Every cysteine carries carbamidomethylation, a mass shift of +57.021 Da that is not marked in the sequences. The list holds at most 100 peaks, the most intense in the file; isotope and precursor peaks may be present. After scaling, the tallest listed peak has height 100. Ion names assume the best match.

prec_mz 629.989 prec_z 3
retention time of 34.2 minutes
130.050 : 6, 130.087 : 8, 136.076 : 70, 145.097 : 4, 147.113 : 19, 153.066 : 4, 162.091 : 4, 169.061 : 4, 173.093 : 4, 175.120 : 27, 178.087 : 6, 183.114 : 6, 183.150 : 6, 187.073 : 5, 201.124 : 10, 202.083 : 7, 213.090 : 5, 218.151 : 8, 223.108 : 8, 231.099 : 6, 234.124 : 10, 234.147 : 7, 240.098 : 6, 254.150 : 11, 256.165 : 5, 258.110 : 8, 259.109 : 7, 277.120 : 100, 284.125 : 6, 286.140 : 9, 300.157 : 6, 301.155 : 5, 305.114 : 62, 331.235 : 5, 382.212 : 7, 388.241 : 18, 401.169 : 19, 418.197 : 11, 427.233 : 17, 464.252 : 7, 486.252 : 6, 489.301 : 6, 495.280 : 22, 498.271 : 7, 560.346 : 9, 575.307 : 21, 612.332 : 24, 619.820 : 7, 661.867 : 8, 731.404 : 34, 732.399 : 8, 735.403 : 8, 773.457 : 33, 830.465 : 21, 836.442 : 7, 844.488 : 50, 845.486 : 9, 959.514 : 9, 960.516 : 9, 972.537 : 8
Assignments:
y1 147.11
y2 218.15
y3 331.24
y5 575.31
y6 731.40
y7 830.47
y8 959.51
b2 187.07
b3 300.16
y1-NH3 130.09
y2-NH3 201.12
b2-H2O 169.06
y8 M+1 960.52
Interpretation: EGIVTATEQEVK[+27.9949]EDIAK
Confidence in the match: 0.90
Mods: formylation on K12; Elemental formula: C80H134N20O32; Matched intensity: 19%; Bonds covered: 9 of 16; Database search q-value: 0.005; Protein's organism: Homo sapiens; Order taken from the database: E1-G2, V4-Q9, E13-D14

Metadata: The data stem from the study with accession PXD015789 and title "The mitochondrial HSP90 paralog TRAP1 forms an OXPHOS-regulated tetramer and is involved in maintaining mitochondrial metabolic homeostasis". Organism of origin: Homo sapiens. Experimental condition: strain: HEK293T; material: mitochondrial lysate pull-down; treatment: bait: TRAP1 ΔStrap (hyperactive ATPase). Proteolytic enzyme: trypsin. The mass spectrometer used was Q Exactive, with HCD as the fragmentation method.